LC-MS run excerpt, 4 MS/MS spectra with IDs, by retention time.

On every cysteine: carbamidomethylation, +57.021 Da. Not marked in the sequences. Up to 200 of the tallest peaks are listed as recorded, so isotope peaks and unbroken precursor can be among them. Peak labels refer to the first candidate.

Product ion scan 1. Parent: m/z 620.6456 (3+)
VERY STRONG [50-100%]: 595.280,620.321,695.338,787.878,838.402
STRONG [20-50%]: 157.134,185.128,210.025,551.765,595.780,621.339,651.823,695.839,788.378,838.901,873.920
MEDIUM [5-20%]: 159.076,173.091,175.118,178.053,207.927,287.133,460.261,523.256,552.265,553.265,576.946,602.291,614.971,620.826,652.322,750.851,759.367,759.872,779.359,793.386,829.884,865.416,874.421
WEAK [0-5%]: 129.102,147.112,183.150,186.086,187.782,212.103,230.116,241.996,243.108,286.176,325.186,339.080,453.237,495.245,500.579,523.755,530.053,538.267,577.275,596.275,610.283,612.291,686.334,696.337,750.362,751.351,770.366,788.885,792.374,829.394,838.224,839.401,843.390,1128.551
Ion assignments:
175.12  y1+ +R
460.26  y3+ +RE
523.26  y10++
551.77  y11++ +G
595.28  y12++ +S
651.82  y13++ +L
695.34  y14++ +S
759.37  y15++ +Q
787.88  y16++ +G
838.40  y17++ +T
873.92  y18++ +A
185.13  b2+ +LA
286.18  b3+ +T
287.13  y2-NH3+
686.33  y14-H2O++
750.36  y15-H2O++
750.85  y15-NH3++
779.36  y16-NH3++
829.39  y17-H2O++
829.88  y17-NH3++
325.19  b4-H2O+
770.37  b17-NH3++
157.13  a2+
614.97  precursor-NH3+++
159.08  internal TG
173.09  internal AT
186.09  internal GQ
523.76  y10++ 13C
552.27  y11++ 13C
595.78  y12++ 13C
652.32  y13++ 13C
695.84  y14++ 13C
696.34  y14++ 13C2
751.35  y15-NH3++ 13C
759.87  y15++ 13C
788.38  y16++ 13C
788.89  y16++ 13C2
838.90  y17++ 13C
839.40  y17++ 13C2
874.42  y18++ 13C
Best candidate: LATGQSLSGPSGAGTDRER
Confidence: 0.99
Could also be: none in contention
PTMs: none; Error: +0.9 ppm; Cleavages seen: 11 of 18; Organism: Amycolatopsis mediterranei; Observed mass: 1858.915 Da; Residues the ladder does not order: P10-D16, R17-E18

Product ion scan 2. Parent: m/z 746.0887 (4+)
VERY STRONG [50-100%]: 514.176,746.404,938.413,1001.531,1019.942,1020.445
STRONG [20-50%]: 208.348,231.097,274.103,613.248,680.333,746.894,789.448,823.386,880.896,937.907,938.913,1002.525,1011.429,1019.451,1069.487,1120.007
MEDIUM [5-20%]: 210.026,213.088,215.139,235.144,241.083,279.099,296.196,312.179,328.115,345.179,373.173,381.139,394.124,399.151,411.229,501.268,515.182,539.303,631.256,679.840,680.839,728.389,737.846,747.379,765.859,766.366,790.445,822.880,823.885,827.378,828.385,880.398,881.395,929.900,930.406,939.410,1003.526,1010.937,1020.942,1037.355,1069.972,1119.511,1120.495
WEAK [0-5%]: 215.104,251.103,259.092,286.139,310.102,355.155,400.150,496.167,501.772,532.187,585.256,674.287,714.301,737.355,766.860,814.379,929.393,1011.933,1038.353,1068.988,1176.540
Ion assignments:
312.18  y2+ +HR
539.30  y4+ +QV
789.45  y6+ +HI
1001.53  y8+ +PD
501.27  y8++
679.84  y11++ +YGH
737.36  y12++ +D
765.86  y13++ +G
822.88  y14++ +N
880.40  y15++ +D
937.91  y16++ +D
1019.45  y17++ +Y
1068.99  y18++ +V
1119.51  y19++ +T
259.09  b2+ +EE
532.19  b5+ +SAD
631.26  b6+ +V
814.38  y14-NH3++
929.39  y16-NH3++
1010.94  y17-NH3++
241.08  b2-H2O+
328.12  b3-H2O+
399.15  b4-H2O+
514.18  b5-H2O+
613.25  b6-H2O+
827.38  b8-H2O+
231.10  a2+
213.09  internal PD
215.10  internal DV
215.14  internal LT
251.10  internal YD-CO
274.10  internal SAD
279.10  internal YD
286.14  internal ADV
373.17  internal SADV
394.12  internal YDD
400.15  b4-H2O+ 13C
501.77  y8++ 13C
515.18  b5-H2O+ 13C
766.37  y13++ 13C
790.45  y6+ 13C
823.39  y14++ 13C
823.89  y14++ 13C2
828.39  b8-H2O+ 13C
929.90  y16-NH3++ 13C
930.41  y16-NH3++ 13C2
1002.53  y8+ 13C
1003.53  y8+ 13C2
Best candidate: EESADVLTVYDDNGDYGHPDHIQVHR
Confidence: 0.99
Could also be: none in contention
PTMs: none; Error: +1.1 ppm; Cleavages seen: 16 of 25; Organism: Amycolatopsis mediterranei; Observed mass: 2980.326 Da; Residues the ladder does not order: S3-D5, Y16-H18, P19-D20, H21-I22, Q23-V24, H25-R26

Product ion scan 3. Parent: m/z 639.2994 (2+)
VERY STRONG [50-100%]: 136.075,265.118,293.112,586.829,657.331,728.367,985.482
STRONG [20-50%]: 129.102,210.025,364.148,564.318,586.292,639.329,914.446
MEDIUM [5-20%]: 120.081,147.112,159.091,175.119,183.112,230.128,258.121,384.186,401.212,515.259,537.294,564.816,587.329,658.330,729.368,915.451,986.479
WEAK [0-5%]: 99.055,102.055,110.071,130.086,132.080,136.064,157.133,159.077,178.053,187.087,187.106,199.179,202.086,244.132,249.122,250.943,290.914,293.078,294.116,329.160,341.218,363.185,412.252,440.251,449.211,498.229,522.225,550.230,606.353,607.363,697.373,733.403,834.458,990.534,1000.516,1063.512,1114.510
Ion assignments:
175.12  y1+ +R
401.21  y3+ +PE
515.26  y4+ +N
586.29  y5+ +A
657.33  y6+ +A
728.37  y7+ +A
914.45  y8+ +W
985.48  y9+ +A
1114.51  y10+ +E
293.11  b2+ +YE
364.15  b3+ +A
550.23  b4+ +W
384.19  y3-NH3+
498.23  y4-NH3+
449.21  y8-NH3++
265.12  a2+
230.13  internal AW-CO
258.12  internal AW
329.16  internal AWA
102.06  immonium E
136.08  immonium Y
159.09  immonium W
294.12  b2+ 13C
658.33  y6+ 13C
729.37  y7+ 13C
915.45  y8+ 13C
986.48  y9+ 13C
Best candidate: YEAWAAANPER
Confidence: 0.99
Could also be: none in contention
PTMs: none; Error: +0.5 ppm; Cleavages seen: 9 of 10; Organism: Amycolatopsis mediterranei; Observed mass: 1276.584 Da; Residues the ladder does not order: P9-E10

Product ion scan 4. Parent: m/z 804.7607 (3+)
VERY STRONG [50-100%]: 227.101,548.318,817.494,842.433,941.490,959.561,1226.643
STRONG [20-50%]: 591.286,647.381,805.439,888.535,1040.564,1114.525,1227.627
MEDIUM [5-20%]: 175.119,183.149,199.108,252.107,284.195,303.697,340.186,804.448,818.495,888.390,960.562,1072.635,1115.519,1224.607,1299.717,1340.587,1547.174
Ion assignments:
175.12  y1+ +R
548.32  y4+ +PLY
647.38  y5+ +V
817.49  y7+ +GL
888.54  y8+ +A
959.56  y9+ +A
1072.64  y10+ +L
252.11  b3+ +GGH
591.29  b6+ +PLE
1114.53  b11+
1340.59  b13+ +PE
199.11  internal EP-CO
227.10  internal EP
340.19  internal PLE
818.50  y7+ 13C
960.56  y9+ 13C
1115.52  b11+ 13C
Best candidate: GGHPLEPAEPEPELAAGLVPLYR
Confidence: 0.90
Could also be: none in contention
PTMs: none; Error: +4.9 ppm; Cleavages seen: 10 of 22; Organism: Amycolatopsis mediterranei; Observed mass: 2411.260 Da; Residues the ladder does not order: G1-H3, P4-E6, P7-E11, P12-E13, G17-L18, P20-Y22

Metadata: Source organism: Amycolatopsis mediterranei S699. Sample details: material: cells. The peptides come from proteins digested with trypsin. Recorded on Q Exactive.